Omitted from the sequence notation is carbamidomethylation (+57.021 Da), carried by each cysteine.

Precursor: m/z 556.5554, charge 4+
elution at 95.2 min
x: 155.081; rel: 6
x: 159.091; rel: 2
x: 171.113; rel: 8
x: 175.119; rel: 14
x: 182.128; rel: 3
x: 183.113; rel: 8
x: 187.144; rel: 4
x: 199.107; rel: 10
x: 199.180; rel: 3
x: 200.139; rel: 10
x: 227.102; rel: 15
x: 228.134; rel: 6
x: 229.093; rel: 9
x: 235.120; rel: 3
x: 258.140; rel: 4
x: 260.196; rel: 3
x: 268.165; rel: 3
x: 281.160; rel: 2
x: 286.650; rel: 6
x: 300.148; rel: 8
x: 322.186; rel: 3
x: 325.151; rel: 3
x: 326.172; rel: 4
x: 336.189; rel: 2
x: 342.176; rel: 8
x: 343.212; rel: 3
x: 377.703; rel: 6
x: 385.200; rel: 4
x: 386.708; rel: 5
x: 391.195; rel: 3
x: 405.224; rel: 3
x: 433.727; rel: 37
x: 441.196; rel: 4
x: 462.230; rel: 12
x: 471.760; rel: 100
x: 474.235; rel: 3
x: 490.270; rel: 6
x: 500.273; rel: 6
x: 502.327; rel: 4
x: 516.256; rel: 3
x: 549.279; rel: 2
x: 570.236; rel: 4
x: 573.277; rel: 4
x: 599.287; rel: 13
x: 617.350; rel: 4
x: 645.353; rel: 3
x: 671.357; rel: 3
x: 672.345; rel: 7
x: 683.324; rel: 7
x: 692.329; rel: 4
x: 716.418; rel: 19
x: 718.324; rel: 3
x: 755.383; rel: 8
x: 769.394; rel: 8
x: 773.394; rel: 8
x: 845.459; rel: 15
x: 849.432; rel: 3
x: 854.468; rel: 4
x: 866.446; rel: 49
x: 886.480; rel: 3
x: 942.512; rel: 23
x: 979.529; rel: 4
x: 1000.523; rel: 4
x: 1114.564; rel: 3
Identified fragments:
175.119,y1
391.195,y3
462.230,y4
599.287,y5
300.148,y5++
769.394,y7
385.200,y7++
866.446,y8
433.727,y8++
979.529,y9
490.270,y9++
228.134,b2
645.353,b19+++
281.160,b3-H2O
516.256,b5-NH3
258.140,b5-H2O++
573.277,b6-NH3
286.650,b6-H2O++
671.357,b7-H2O
672.345,b7-NH3
773.394,b8-NH3
386.708,b8-H2O++
886.480,b9-NH3
1000.523,b10-NH3
500.273,b10-H2O++
1114.564,b11-NH3
200.139,a2
155.081,internal PG
229.093,internal NN
235.120,internal PH
322.186,internal IHA
342.176,internal INN
405.224,internal VAPH
Ranked matches:
- QVAPHGVTINNLLPGIHATDR - fairly confident, 90%
Precursor error: +0.2 ppm | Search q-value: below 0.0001 | Source protein: Oxidoreductase, short chain dehydrogenase/reductase family (SPO2692, Q5LQ04) | Position in protein: 170-190 | Order not shown by the fragments: Q1-V2, A3-L12, G15-I16
Apparently also in the isolation window: AVPEVDELLK (2+), giving b2 171.113, y2 260.196, b3 268.165, y5 617.350, y6 716.418, y7 845.459, y8 942.512

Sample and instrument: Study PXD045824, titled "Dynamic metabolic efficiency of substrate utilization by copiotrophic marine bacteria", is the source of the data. The study's record names Alteromonas macleodii and Ruegeria pomeroyi DSS-3. Two copiotrophic marine bacteria, Ruegeria pomeroyi DSS-3 and Alteromonas macleodii MIT1002, were grown in batch culture on glucose, acetate, or both at equal carbon equivalents. Growth, uptake, respiration and gene and protein expression were followed through the growth cycle to understand determinants of bacterial growth and carbon use efficiency. Proteomes of biological triplicates were measured by label-free LC-MS/MS. Conditions of this sample: strain: DSS-3; material: cells; medium: acetate. The proteins underwent trypsin digestion. What were the spectra measured on? Orbitrap Fusion.